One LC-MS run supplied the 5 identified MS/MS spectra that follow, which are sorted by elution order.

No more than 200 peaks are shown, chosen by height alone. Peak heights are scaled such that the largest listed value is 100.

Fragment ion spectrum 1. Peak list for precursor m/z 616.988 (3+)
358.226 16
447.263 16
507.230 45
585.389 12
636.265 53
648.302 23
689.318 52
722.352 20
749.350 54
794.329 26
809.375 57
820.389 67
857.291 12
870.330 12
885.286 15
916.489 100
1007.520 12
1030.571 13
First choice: KVPFISEDIALEC[+71.0371]EGK (90%)
From protein: Photosystem I reaction center subunit N, chloroplastic (PSAN, P49107) | Location: 143-158 | Taxon: Arabidopsis thaliana
Peak labels:
* 916.489 = b8
* 820.389 = y7
* 749.350 = y6
* 636.265 = y5
* 689.318 = internal PFISED
* 507.230 = y4
* 585.389 = b5

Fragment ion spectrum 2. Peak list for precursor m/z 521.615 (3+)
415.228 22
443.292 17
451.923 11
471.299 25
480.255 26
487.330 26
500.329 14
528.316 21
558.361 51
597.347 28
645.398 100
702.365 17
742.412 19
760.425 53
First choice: LPLFGC[+71.0371]TDSAQVLK (90%)
Peak labels:
* 645.398 = y6
* 760.425 = y7
* 558.361 = y5
* 487.330 = y4
* 471.299 = b4
* 528.316 = b5
* 742.412 = y7-H2O
* 702.365 = b6
* 500.329 = a5

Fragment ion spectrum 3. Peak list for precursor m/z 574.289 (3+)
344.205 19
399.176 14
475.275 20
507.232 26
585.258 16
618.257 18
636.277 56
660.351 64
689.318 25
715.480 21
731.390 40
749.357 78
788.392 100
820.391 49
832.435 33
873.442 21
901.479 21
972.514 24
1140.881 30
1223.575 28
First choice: VPFISEDIALEC[+71.0371]EGK (90%)
From protein: Photosystem I reaction center subunit N, chloroplastic (PSAN, P49107) | Location: 144-158 | Taxon: Arabidopsis thaliana
Peak labels:
* 788.392 = b7
* 749.357 = y6
* 636.277 = y5
* 820.391 = y7
* 507.232 = y4
* 689.318 = internal PFISED
* 972.514 = b9
* 901.479 = b8
* 344.205 = b3
* 618.257 = y5-H2O

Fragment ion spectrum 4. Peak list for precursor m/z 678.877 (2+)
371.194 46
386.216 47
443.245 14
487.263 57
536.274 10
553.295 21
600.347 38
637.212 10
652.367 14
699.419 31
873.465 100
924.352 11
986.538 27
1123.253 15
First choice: [+42.0106]-TLNLC[+71.0371]VLTPNR (90%)
From protein: ATP synthase epsilon chain, chloroplastic (atpE, P09468) | Location: 2-12 | Taxon: Arabidopsis thaliana
Peak labels:
* 873.465 = y7
* 487.263 = y4
* 386.216 = y3
* 371.194 = b3
* 600.347 = y5
* 699.419 = y6
* 986.538 = y8

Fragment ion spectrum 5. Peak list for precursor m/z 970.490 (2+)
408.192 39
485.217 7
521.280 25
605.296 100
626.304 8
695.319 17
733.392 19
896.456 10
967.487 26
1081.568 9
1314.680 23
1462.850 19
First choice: [-17.0265]-QVQC[+71.0371]ISFIAYKPPSFTG (90%)
From protein: Ribulose bisphosphate carboxylase small subunit 1A, chloroplastic (RBCS-1A, P10795) | Location: 164-180 | Taxon: Arabidopsis thaliana
Peak labels:
* 605.296 = y6
* 967.487 = y9
* 1314.680 = y12
* 733.392 = y7
* 695.319 = b6-H2O
* 896.456 = y8
* 626.304 = b5

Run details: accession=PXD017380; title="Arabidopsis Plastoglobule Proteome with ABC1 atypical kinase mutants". The specimen is from Arabidopsis thaliana. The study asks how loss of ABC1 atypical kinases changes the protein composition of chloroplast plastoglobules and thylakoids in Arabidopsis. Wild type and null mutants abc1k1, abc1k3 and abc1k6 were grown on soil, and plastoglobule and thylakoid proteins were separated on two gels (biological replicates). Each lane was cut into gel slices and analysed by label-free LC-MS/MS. Sample details: strain: Col-0; time: 2.5 weeks growth; medium: soil, 16 hour photoperiod. Digestion enzyme: trypsin. The peptides were measured on Q Exactive.